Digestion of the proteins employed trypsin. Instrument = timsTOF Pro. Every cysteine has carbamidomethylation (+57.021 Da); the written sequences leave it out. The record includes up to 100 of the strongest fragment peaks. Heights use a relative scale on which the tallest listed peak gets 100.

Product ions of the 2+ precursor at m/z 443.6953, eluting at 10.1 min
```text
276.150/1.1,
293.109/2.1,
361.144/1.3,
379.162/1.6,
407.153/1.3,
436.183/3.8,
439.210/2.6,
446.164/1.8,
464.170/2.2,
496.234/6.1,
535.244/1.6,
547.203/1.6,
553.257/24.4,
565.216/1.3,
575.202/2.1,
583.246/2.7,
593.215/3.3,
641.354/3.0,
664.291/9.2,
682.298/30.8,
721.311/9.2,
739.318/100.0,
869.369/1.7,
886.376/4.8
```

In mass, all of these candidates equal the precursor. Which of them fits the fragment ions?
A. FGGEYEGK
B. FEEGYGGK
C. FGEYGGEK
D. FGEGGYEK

Choose D, FGEGGYEK. Matching b and y ions: 3 for A, 1 for B, 4 for C and 6 for D.

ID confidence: confident, 99%
Ion assignments: 276.150 y2 | 293.109 internal-YE | 407.153 internal-EGGY | 439.210 y3 | 496.234 y4 | 535.244 y5-H2O | 553.257 y5 | 664.291 y6-H2O | 682.298 y6 | 721.311 y7-H2O | 739.318 y7